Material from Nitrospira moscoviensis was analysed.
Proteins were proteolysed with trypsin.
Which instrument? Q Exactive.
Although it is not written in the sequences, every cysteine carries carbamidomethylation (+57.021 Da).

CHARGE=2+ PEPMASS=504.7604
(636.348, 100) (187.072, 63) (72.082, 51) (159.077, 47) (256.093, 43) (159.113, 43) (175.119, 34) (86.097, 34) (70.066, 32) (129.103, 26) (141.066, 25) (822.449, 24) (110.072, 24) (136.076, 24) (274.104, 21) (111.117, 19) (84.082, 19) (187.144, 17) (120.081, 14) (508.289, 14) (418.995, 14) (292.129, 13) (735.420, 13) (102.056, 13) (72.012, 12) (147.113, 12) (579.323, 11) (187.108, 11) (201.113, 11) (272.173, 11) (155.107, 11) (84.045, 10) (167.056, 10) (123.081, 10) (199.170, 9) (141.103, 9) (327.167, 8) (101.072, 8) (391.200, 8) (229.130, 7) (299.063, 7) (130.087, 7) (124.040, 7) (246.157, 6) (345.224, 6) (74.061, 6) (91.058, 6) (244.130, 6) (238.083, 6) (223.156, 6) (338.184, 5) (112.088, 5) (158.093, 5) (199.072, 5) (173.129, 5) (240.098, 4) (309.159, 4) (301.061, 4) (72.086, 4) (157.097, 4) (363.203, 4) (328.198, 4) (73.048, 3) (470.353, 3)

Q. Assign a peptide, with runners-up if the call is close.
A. GESVGAYVAR (prob. 99%)

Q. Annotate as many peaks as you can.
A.
175.119 → y1+
246.157 → y2+
345.224 → y3+
508.289 → y4+
579.323 → y5+
636.348 → y6+
735.420 → y7+
822.449 → y8+
187.072 → b2+
274.104 → b3+
158.093 → y1-NH3+
229.130 → y2-NH3+
328.198 → y3-NH3+
256.093 → b3-H2O+
159.077 → a2+
129.103 → internal-VG-CO
157.097 → internal-VG
159.113 → internal-SV-CO
187.108 → internal-SV
244.130 → internal-SVG
292.129 → internal-GAY
391.200 → internal-VGAY
72.082 → imm V
84.045 → imm E-H2O
102.056 → imm E
112.088 → imm R-NH3
136.076 → imm Y